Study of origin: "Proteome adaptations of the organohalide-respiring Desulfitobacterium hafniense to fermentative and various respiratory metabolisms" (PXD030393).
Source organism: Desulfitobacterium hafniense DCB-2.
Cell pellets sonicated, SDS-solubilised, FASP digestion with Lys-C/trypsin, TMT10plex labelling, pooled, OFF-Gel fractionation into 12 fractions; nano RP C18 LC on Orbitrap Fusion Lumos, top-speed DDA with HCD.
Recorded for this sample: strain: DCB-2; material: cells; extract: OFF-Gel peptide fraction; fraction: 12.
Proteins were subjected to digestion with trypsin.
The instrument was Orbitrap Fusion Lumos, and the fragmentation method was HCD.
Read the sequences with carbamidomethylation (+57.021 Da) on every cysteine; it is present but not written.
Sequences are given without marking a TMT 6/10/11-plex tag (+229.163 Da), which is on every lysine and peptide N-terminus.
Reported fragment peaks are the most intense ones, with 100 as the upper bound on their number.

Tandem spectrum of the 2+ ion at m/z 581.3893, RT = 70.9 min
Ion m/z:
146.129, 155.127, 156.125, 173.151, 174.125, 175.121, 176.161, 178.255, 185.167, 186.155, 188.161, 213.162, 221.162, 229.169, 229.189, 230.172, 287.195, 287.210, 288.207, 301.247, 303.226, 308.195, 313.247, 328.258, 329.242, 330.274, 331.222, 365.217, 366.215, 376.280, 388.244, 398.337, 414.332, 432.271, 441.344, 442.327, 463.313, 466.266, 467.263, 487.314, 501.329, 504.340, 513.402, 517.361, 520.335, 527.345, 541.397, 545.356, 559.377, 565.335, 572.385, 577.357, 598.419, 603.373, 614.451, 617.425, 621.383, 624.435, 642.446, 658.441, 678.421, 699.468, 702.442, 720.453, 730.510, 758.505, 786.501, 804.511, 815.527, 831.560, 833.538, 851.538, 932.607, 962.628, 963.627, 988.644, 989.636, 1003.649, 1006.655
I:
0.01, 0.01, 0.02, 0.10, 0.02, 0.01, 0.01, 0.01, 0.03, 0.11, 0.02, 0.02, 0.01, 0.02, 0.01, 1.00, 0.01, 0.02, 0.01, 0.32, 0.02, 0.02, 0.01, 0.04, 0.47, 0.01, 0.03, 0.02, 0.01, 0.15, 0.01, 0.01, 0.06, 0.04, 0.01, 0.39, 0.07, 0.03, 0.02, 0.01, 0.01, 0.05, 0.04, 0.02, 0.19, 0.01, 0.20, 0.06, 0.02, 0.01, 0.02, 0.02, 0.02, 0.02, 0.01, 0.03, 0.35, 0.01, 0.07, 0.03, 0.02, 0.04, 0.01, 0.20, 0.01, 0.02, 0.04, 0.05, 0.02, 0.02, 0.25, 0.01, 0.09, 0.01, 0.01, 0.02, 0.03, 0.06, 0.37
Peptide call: VLVTGSK
Reliability: 99%
PTMs: only the fixed ones; Chemical formula: C47[13C]8H98N10[15N]2O14; Theoretical neutral mass: 1160.7535 Da; Share of listed intensity explained: 70%; Cleavages seen: 6 of 6; From protein: NAD-dependent epimerase/dehydratase (Dhaf_0893, B8FY69); Precursor neutral mass: 1160.764 Da
Fragment assignments:
y1: 376.280
y2: 463.313
y3: 520.335
y4: 621.383
y5: 720.453
y6: 833.538
b1: 329.242
b2: 442.327
b3: 541.397
b4: 642.446
b5: 699.468
b6: 786.501
y4-H2O: 603.373
y5-H2O: 702.442
y6-H2O: 815.527
b4-H2O: 624.435
a1: 301.247
a2: 414.332
a3: 513.402
a4: 614.451
a6: 758.505
precursor-H2O++: 572.385
LV-CO internal: 185.167
LV internal: 213.162
cleaved tag: 230.172